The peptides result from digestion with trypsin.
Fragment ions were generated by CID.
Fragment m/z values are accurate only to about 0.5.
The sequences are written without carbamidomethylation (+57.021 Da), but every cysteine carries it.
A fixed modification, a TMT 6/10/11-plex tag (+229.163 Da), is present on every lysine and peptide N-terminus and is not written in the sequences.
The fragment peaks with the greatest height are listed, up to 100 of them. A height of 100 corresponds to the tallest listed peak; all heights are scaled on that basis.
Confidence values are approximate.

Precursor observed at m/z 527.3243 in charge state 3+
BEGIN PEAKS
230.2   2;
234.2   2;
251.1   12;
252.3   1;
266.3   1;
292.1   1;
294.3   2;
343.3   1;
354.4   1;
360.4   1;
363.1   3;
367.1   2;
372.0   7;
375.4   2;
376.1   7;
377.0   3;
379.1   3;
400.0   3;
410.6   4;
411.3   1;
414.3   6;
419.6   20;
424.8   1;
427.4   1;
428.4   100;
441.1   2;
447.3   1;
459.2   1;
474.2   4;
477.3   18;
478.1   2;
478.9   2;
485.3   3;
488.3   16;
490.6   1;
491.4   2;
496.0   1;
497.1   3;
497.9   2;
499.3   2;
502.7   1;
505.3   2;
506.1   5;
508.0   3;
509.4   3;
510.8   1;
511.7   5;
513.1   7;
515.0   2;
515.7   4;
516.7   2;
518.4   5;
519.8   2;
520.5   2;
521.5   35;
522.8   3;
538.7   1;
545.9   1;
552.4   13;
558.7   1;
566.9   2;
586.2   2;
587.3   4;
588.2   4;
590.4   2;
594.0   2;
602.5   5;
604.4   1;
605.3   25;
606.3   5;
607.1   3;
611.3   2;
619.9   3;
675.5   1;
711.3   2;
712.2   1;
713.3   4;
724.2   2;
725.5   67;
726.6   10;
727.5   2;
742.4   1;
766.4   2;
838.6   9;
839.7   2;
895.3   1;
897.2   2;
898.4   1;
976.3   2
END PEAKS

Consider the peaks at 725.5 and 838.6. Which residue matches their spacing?
The separation is 113.1, consistent with leucine or isoleucine (L/I) at residue mass 113.1.

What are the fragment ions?
376.1  y1+
419.6  b6++ or y5-H2O++
428.4  y5++
477.3  y2+
478.1  y2+ M+1
485.3  a3+
488.3  b7++
521.5  precursor-H2O+++
552.4  b8++
587.3  y3-H2O+
605.3  y3+
606.3  y3+ M+1
725.5  b5+
726.6  b5+ M+1
838.6  b6+
839.7  b6+ M+1

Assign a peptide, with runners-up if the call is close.
IGIPDLHQTK, 99%